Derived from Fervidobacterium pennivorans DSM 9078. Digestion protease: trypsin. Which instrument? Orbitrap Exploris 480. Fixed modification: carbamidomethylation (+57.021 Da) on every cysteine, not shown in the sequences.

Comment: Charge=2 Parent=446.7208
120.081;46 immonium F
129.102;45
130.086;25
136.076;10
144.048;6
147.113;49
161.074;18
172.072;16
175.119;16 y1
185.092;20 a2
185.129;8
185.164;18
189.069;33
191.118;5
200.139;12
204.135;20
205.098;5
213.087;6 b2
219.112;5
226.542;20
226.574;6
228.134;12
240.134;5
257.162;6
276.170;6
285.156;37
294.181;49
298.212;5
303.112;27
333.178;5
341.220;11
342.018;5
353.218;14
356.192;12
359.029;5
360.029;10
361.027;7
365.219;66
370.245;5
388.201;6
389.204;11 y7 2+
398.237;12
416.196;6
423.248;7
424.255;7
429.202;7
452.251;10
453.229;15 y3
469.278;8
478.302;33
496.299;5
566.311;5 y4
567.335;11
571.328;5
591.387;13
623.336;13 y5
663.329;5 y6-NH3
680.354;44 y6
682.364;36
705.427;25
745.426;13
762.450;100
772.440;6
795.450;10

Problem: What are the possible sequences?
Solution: DPGGLFMR
Chance of being right: 99%
Probable co-eluting peptide: MGNLIAFK, 2+, precursor 447.25. Ions: 147.113 = y1 | 189.069 = b2 | 294.181 = y2 | 303.112 = b3 | 365.219 = y3 | 416.196 = b4 | 478.302 = y4 | 591.387 = y5 | 705.427 = y6 | 762.450 = y7